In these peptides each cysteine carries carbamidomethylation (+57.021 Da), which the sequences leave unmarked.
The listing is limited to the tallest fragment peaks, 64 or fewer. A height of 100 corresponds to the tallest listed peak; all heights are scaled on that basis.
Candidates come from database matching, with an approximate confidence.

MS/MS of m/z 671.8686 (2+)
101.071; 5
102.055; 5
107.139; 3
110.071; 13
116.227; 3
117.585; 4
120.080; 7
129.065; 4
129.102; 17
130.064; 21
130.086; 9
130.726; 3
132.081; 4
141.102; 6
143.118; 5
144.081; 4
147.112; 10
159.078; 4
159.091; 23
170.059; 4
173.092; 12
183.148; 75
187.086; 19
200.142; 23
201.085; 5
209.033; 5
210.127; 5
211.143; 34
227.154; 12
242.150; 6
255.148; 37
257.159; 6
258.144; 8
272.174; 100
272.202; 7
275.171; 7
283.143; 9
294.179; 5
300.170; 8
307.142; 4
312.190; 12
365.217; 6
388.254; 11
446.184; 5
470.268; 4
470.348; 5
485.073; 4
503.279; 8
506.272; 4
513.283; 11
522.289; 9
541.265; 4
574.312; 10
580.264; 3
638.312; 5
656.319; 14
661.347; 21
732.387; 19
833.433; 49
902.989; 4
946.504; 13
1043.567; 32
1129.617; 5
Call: WIPLTASADLQK
Certainty: 99%
Mods: none | Chemical formula: C62H99N15O18 | Theoretical neutral mass: 1341.7293 Da | Precursor error: -4.9 ppm | Explained intensity: 65% | Cleavages seen: 10 of 11 | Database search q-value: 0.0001 | Protein: Uncharacterized protein (NITMOv2_4842, A0A0K2GJS9) | Position in protein: 5-16 | Organism: Nitrospira moscoviensis | Observed mass: 1341.723 Da
Peak assignments:
mz,ion
101.071,immonium Q
129.102,y1-H2O
130.086,y1-NH3
147.112,y1
159.091,immonium W
173.092,internal TA
183.148,internal IP-CO
211.143,internal IP
242.150,internal LQ
257.159,y2-H2O
258.144,y2-NH3
272.174,a2
275.171,y2
294.179,internal PLT-H2O
300.170,b2
312.190,internal PLT
388.254,y3
503.279,y4
513.283,y10-H2O++
522.289,y10++
574.312,y5
661.347,y6
732.387,y7
833.433,y8
946.504,y9
1043.567,y10

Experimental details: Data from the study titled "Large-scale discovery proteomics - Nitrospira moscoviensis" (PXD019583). In terms of species, the sample is from Nitrospira moscoviensis. Sample conditions: run type: fraction series; strain: M-1; genome: NZ_CP011801.1; material: cells; medium: NOB mineral salts medium with nitrite; setting: membrane bioreactor, steady state; extract: soluble protein fraction, high pH reversed-phase fractionated; fraction: high pH fraction 7. The proteins were cleaved with trypsin. Spectra were acquired on Q Exactive.